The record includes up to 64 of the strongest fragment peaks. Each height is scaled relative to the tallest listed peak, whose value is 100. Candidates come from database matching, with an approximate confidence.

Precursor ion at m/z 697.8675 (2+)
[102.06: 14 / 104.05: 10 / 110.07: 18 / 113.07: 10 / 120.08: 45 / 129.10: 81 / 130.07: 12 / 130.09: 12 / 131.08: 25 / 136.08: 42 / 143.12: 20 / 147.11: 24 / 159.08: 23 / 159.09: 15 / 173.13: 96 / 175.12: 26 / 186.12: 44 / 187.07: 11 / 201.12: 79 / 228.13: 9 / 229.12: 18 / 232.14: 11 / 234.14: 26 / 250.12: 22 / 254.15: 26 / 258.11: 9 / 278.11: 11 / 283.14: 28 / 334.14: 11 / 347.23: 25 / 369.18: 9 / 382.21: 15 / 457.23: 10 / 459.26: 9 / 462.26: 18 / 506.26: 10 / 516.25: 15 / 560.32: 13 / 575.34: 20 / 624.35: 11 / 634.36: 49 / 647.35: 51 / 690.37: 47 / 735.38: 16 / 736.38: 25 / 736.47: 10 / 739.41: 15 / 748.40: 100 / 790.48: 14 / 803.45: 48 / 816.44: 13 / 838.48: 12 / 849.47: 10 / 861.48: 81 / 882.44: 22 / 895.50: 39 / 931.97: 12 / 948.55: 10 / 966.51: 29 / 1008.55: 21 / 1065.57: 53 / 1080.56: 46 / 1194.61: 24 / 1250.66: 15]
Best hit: SLEGFLTSTNLGR (confidence 0.99)
Modified residues: none | Molecular formula: C60H99N17O21 | Theoretical neutral mass: 1393.7201 Da | Share of listed intensity explained: 36% | From protein: Uncharacterized protein, isoform B (Spg11, Q9W1Y8) | Residues: 393-405 | Neutral mass: 1393.720 Da | Order not fixed by the main ion series: S1-L2, L6-T7, N10-L11
Explained peaks:
| m/z | ion |
|---|---|
| 175.12 | y1+ |
| 232.14 | y2+ |
| 459.26 | y4+ |
| 560.32 | y5+ |
| 861.48 | y8+ |
| 1008.55 | y9+ |
| 1065.57 | y10+ |
| 1194.61 | y11+ |
| 201.12 | b2+ |
| 748.40 | b7+ |
| 369.18 | b4-H2O+ |
| 516.25 | b5-H2O+ |
| 173.13 | a2+ |
| 334.14 | internal-EGF |
| 102.06 | immonium E |
| 120.08 | immonium F |
Apparently also in the isolation window: GTIGKPGQVGINYLDLDLSK (3+), giving y1+ 147.11, b2+ 159.08, y2+ 234.14, y3+ 347.23, y4+ 462.26, y5+ 575.34, y6+ 690.37, b8+ 739.41, y7+ 803.45, b9+ 838.48, b10+ 895.50, y8+ 966.51, y9+ 1080.56, y11+ 1250.66

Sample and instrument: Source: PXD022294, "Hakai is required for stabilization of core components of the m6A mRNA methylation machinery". Species of origin: Drosophila melanogaster. Recorded for this sample: strain: S2R+; material: cells; genotype: control knockdown (lacZ dsRNA). The proteins had been digested by trypsin. Mass spectrometer Q Exactive Plus, fragmentation HCD.